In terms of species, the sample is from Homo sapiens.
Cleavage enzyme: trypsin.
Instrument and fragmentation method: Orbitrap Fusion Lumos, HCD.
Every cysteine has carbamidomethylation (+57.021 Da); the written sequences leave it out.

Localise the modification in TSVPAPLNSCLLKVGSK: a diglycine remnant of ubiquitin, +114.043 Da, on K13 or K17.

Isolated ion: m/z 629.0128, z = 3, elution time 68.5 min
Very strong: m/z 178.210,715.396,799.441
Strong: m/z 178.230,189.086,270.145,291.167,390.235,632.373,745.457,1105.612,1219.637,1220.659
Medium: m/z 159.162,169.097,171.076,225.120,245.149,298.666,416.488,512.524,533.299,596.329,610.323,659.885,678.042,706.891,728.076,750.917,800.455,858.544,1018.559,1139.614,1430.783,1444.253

K13 is the modified position, so the peptide reads TSVPAPLNSCLLK(gg)VGSK. y3 at 291.167 and y4 at 390.235: consistent with K13, not with K17.

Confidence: 99%
Peak identities: internal-PA = 169.097; b2-H2O = 171.076; b2 = 189.086; b3-H2O = 270.145; y3 = 291.167; y4 = 390.235; y14³⁺ = 533.299; y10²⁺ = 610.323; y5 = 632.373; y12-NH3²⁺ = 706.891; y12²⁺ = 715.396; y6 = 745.457; y13²⁺ = 750.917; y14²⁺ = 799.441; y7 = 858.544; y8 = 1018.559; y9 = 1105.612; y10 = 1219.637